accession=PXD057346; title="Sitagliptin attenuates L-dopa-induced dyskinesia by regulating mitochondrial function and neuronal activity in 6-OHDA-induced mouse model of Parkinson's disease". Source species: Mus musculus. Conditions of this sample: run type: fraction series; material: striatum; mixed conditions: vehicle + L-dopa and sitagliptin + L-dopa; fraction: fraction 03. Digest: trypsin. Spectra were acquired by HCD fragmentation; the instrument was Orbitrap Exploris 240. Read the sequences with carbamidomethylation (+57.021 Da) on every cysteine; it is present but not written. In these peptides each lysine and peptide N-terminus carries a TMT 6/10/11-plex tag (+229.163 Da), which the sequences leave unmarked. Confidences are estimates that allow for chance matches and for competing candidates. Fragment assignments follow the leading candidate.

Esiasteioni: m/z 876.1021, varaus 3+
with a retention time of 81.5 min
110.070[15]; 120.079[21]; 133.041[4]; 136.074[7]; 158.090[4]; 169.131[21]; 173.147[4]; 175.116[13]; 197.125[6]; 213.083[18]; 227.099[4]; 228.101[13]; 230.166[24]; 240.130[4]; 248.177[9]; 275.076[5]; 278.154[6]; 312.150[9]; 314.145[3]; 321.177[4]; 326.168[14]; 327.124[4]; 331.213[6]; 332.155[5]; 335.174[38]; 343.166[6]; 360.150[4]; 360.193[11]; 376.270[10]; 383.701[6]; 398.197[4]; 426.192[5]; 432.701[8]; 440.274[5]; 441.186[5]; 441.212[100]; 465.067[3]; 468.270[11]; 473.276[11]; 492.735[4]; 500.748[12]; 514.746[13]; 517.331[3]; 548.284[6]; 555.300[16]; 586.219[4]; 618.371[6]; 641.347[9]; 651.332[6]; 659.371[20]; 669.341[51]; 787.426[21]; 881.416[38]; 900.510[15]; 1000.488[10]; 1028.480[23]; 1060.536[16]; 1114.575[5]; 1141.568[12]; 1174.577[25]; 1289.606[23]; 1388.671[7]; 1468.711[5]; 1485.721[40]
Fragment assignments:
y1 +R 175.12
y3 +GQ 360.19
y4 +L 473.28
y6 +SV 659.37
y7 +Q 787.43
y8 +L 900.51
y9 +C 1060.54
y10 +N 1174.58
y11 +D 1289.61
y12 +V 1388.67
y13 +P 1485.72
b1 +T 331.21
b2 +H 468.27
b3 +S 555.30
b3++ 278.15
b4 +N 669.34
b4++ 335.17
b5++ +P 383.70
b6 +D 881.42
b6++ 441.21
b7 +F 1028.48
b7++ 514.75
b8 +L 1141.57
y1-NH3 158.09
y3-NH3 343.17
b4-H2O 651.33
b4-H2O++ 326.17
b6-NH3++ 432.70
a2 440.27
a4 641.35
a7 1000.49
internal-PV-CO 169.13
internal-PV 197.13
internal-PD 213.08
internal-NC 275.08
internal-PVD 312.15
internal-NPD 327.12
internal-PDF 360.15
internal-PVDN 426.19
internal-PVDNC 586.22
immonium H 110.07
immonium F 120.08
immonium C(cam) 133.04
whole tag 230.17
Best candidate: THSNPDFLPVDNCLQSVLGQR 0.99
Molecular formula: C110[13C]4H181N32[15N]O36S
Precursor mass error: -12.5 ppm
Intensity explained: 86%
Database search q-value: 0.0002
Protein's organism: Mus musculus